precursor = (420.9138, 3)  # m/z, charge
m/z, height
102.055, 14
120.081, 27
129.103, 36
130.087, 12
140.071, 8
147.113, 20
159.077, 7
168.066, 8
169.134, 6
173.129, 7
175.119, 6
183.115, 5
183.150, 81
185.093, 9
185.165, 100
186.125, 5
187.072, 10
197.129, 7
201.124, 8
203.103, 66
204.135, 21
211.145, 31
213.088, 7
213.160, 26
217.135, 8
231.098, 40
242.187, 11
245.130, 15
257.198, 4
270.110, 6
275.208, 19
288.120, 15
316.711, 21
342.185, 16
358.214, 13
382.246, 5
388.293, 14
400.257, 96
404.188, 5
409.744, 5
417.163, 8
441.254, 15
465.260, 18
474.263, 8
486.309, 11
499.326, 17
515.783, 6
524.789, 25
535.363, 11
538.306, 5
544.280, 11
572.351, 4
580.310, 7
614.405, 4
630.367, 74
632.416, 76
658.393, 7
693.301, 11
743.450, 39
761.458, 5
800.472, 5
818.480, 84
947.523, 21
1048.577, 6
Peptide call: LVTEGEPFLKK (confident)
Calculated monoisotopic mass: 1259.7125 Da
Matched intensity: 65%
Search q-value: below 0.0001
Species: Nitratidesulfovibrio vulgaris
Measured neutral mass: 1259.720 Da
Peaks accounted for:
* 102.055 = imm(E)
* 120.081 = imm(F)
* 129.103 = y1-H2O
* 130.087 = y1-NH3
* 147.113 = y1
* 159.077 = internal EG-CO
* 173.129 = internal VT-CO
* 183.115 = internal VT-H2O
* 185.165 = a2
* 187.072 = internal EG
* 201.124 = internal VT
* 203.103 = internal TE-CO
* 213.088 = internal TE-H2O
* 213.160 = b2
* 217.135 = internal PF-CO
* 231.098 = internal TE
* 242.187 = internal LK
* 245.130 = internal PF
* 257.198 = y2-H2O
* 270.110 = internal TEG-H2O
* 275.208 = y2
* 288.120 = internal TEG
* 316.711 = y5++
* 358.214 = internal PFL
* 388.293 = y3
* 409.744 = y7++
* 417.163 = internal TEGE
* 465.260 = y8-H2O++
* 474.263 = y8++
* 486.309 = internal PFLK
* 515.783 = y9-H2O++
* 524.789 = y9++
* 535.363 = y4
* 632.416 = y5
* 743.450 = y6-H2O
* 761.458 = y6
* 800.472 = y7-H2O
* 818.480 = y7
* 947.523 = y8
* 1048.577 = y9

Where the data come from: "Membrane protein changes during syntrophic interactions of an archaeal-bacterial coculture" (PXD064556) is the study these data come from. Species listed for the study: Nitratidesulfovibrio vulgaris str. Hildenborough and Methanococcus maripaludis S2. Experimental condition: material: whole cells; medium: CCMA medium, anaerobic, 37 °C; time: stationary phase. The digestion used trypsin. These are HCD spectra acquired on Orbitrap Exploris 480.